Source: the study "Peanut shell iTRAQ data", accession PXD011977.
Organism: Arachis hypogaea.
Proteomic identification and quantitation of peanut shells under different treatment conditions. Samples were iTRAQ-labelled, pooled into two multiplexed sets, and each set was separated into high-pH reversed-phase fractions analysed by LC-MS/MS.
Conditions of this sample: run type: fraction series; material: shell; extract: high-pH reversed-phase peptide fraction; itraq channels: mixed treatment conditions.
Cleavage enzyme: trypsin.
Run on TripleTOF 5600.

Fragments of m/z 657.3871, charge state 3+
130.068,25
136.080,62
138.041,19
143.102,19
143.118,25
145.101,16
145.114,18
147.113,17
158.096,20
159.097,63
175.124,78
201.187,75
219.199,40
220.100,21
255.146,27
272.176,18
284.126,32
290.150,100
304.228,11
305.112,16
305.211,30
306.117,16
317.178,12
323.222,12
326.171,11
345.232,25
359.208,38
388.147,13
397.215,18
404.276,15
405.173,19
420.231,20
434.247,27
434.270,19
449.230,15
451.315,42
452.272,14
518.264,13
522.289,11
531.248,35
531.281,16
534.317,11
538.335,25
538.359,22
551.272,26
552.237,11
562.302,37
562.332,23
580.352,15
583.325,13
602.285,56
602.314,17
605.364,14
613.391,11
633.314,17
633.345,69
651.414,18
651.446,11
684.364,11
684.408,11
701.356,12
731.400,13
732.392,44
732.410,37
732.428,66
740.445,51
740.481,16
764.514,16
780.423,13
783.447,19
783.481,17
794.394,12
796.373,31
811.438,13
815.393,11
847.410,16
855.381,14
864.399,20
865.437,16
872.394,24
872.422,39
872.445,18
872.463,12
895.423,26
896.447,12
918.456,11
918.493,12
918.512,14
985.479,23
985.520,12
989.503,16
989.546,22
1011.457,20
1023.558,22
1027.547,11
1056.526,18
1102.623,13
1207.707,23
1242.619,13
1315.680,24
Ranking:
* (itraq8)-SRMNERQILSK(itraq8) (confidence 0.55)
* none of these (confidence 0.45)
Measured neutral mass: 1969.139 Da
Peak identities: {"305.211": "tag ion", "397.215": "b4++", "451.315": "y1", "531.281": "b6-NH3++", "580.352": "y7-H2O++", "764.514": "y4"}